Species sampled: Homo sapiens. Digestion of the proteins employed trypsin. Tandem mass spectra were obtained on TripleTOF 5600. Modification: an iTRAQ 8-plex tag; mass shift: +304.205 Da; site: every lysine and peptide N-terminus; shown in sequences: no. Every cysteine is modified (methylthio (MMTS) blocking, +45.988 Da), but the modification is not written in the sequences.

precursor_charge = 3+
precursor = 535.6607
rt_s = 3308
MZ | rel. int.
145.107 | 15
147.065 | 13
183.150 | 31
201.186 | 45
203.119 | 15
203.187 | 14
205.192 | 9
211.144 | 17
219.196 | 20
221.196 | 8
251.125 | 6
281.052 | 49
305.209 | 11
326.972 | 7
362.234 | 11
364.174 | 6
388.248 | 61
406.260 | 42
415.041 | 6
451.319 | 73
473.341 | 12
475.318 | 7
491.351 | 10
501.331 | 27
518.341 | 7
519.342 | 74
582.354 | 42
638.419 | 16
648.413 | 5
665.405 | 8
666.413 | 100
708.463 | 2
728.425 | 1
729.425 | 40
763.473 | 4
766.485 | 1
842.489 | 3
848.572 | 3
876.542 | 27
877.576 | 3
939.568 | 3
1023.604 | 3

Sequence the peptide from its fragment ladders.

A neutral mass of 1603.960 Da follows from the precursor at m/z 535.6607 with charge 3+.

y series (read from the C-terminus; start 19.018, water plus a proton):
y1 451.319: +432.301 = K(+304.21)
y2 582.354: +131.035 = M
y3 729.425: +147.071 = F
y5 939.568: +210.143 = perhaps L/I + P (order unknown)
Delta (MH+ - last y): 665.40 = residues not identified by this step

Stepping through the b ions from the N-terminus, beginning from a proton (1.007):
b1 406.260: +405.253 = T with the terminal +304.21
b2 519.342: +113.082 = L/I
b3 666.413: +147.071 = F
b4 763.473: +97.060 = P
b5 876.542: +113.069 = L/I
b6 1023.604: +147.062 = F
Last b ion to MH+ minus water: 563.35 = perhaps K(+304.21) + M (order unknown)

The peptide in the match is TIFPLFMK, at 1603.962 Da by calculation. Telling L from I takes more than these masses.

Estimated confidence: 99%
Labelled peaks:
m/z 183.150: int. PL-CO
m/z 211.144: int. PL
m/z 406.260: b(1)
m/z 451.319: y(1)
m/z 491.351: a(2)
m/z 501.331: b(2)-H2O
m/z 519.342: b(2)
m/z 582.354: y(2)
m/z 638.419: a(3)
m/z 648.413: b(3)-H2O
m/z 666.413: b(3)
m/z 729.425: y(3)
m/z 763.473: b(4)
m/z 876.542: b(5)
m/z 939.568: y(5)
m/z 1023.604: b(6)